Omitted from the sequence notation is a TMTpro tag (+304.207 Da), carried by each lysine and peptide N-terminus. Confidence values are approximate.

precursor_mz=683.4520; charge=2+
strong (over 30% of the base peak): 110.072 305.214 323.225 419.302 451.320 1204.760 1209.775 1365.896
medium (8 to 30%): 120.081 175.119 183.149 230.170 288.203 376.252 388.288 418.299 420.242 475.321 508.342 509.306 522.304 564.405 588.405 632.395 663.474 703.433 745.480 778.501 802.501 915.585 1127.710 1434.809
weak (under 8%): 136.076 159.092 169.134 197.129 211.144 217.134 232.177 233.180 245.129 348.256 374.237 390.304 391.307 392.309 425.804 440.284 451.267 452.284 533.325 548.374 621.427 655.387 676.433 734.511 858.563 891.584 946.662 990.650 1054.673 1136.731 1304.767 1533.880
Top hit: IVDAVIK (possible) / DVLAVIK (unlikely)
The fragments do not clearly separate these candidates.
Neutral mass: 1364.889 Da
Fragment annotation, taking the likeliest candidate: {"451.320": "y_1", "564.405": "y_2", "663.474": "y_3", "734.511": "y_4", "418.299": "b_1", "632.395": "b_3", "703.433": "b_4", "802.501": "b_5", "915.585": "b_6", "390.304": "a_1", "1365.896": "precursor", "305.214": "whole tag"}

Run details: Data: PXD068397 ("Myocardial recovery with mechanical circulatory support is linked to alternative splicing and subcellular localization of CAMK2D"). Taxonomy: Homo sapiens. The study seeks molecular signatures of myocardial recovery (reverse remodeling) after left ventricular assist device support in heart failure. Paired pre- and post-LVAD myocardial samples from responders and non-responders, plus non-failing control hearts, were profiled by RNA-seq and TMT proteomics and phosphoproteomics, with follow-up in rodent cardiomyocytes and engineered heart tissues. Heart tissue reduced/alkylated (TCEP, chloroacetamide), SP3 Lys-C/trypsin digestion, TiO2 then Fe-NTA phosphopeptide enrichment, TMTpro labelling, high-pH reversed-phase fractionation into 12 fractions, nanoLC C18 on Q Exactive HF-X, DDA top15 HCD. Protease: trypsin. Instrument of acquisition: Q Exactive HF-X. Fragment peaks have been charge-reduced to 1+ wherever their charge could be determined.